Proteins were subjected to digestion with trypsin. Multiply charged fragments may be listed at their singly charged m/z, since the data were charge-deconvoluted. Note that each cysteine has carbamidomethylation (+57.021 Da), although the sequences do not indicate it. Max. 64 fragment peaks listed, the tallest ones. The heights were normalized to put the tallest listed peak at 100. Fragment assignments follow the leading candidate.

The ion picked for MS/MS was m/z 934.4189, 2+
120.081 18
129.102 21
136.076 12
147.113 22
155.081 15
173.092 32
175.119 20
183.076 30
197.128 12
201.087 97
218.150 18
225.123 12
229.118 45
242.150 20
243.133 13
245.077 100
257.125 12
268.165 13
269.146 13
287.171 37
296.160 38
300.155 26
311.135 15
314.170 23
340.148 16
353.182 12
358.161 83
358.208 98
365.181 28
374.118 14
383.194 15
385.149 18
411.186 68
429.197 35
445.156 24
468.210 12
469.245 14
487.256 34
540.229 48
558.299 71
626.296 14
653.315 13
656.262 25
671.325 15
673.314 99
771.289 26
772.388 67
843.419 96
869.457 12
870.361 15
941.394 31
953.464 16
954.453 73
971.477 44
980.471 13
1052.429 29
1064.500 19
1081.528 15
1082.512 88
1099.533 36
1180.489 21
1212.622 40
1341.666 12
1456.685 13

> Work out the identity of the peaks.
147.113 -> y(1) +K; 218.150 -> y(2) +A; 385.149 -> y(3) +S(+79.97); 656.262 -> y(6) +AEA; 771.289 -> y(7) +D; 870.361 -> y(8) +V; 941.394 -> y(9) +A; 201.087 -> b(2) +EA; 314.170 -> b(3) +L; 429.197 -> b(4) +D; 671.325 -> b(6) +EL; 129.102 -> y(1)-H2O; 287.171 -> y(3)-H3PO4; 358.208 -> y(4)-H3PO4; 487.256 -> y(5)-H3PO4; 673.314 -> y(7)-H3PO4; 772.388 -> y(8)-H3PO4; 843.419 -> y(9)-H3PO4; 971.477 -> y(10)-H3PO4; 1052.429 -> y(10)-NH3; 1099.533 -> y(11)-H3PO4; 1180.489 -> y(11)-NH3; 1212.622 -> y(12)-H3PO4; 1341.666 -> y(13)-H3PO4; 1456.685 -> y(14)-H3PO4; 183.076 -> b(2)-H2O; 296.160 -> b(3)-H2O; 411.186 -> b(4)-H2O; 540.229 -> b(5)-H2O; 653.315 -> b(6)-H2O; 980.471 -> b(9)-H2O; 173.092 -> a(2); 225.123 -> int EL-H2O; 229.118 -> int LD; 242.150 -> int LQ; 243.133 -> int EL; 245.077 -> int DE; 257.125 -> int QQ; 300.155 -> int ALD; 340.148 -> int LDE-H2O; 358.161 -> int LDE

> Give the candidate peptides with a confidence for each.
{"EALDELQQAVDAEAS(+79.97)AK": 0.99}

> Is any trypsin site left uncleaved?
No, none.

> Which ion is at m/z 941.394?
The ion y(9) gives the peak at m/z 941.394; it corresponds to the last 9 residues (AVDAEASAK), charge 1+.

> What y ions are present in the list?
y1, y2, y3, y6, y7, y8 and y9.

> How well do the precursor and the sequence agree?
We calculate m/z 934.4197, so the error is -0.8 ppm.